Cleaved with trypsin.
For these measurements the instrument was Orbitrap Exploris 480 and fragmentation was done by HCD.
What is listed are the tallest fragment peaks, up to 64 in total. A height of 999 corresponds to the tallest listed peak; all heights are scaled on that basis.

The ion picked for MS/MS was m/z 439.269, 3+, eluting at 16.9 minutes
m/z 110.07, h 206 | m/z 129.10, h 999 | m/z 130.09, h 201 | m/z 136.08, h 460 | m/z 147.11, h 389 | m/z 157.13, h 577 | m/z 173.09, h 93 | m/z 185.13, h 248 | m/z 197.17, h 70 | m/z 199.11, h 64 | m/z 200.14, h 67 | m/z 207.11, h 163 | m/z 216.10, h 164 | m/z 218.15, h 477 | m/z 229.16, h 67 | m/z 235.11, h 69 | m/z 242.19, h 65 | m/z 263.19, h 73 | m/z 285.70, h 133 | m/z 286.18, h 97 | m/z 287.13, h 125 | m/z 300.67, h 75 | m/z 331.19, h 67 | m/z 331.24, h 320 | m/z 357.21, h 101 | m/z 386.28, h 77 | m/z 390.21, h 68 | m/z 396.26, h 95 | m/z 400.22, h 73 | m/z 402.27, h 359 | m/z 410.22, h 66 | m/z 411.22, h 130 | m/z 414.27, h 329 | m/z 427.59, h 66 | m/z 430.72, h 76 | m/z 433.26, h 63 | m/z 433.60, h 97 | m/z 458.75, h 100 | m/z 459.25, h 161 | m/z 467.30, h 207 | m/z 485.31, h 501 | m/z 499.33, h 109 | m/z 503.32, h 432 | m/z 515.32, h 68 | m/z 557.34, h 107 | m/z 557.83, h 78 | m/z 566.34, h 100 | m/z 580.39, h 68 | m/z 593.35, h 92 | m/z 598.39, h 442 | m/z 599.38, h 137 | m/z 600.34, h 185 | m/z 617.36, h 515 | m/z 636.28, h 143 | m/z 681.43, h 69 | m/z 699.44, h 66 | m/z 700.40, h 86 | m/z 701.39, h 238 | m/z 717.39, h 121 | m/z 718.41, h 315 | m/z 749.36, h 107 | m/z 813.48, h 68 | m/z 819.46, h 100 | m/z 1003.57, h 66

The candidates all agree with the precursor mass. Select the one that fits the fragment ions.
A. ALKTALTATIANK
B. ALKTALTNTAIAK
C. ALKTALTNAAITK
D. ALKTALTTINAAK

B; ALKTALTNTAIAK.

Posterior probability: 0.99
Matched peaks:
- y1-H2O, 129.10
- y1-NH3, 130.09
- y1, 147.11
- a2, 157.13
- internal TA, 173.09
- b2, 185.13
- y2-H2O, 200.14
- internal TN, 216.10
- y2, 218.15
- internal LK, 242.19
- internal TAL, 286.18
- internal NTA, 287.13
- y6-NH3^2, 300.67
- y3, 331.24
- internal TAIA, 357.21
- a4, 386.28
- b4-H2O, 396.26
- internal ALTN, 400.22
- y4, 402.27
- b4, 414.27
- precursor-NH3^3, 433.60
- b5-H2O, 467.30
- b5, 485.31
- y5, 503.32
- y11-NH3^2, 557.83
- y11^2, 566.34
- b6-H2O, 580.39
- b6, 598.39
- y6-NH3, 600.34
- y6, 617.36
- b7-H2O, 681.43
- b7, 699.44
- y7-H2O, 700.40
- y7-NH3, 701.39
- y7, 718.41
- b8, 813.48
- y10, 1003.57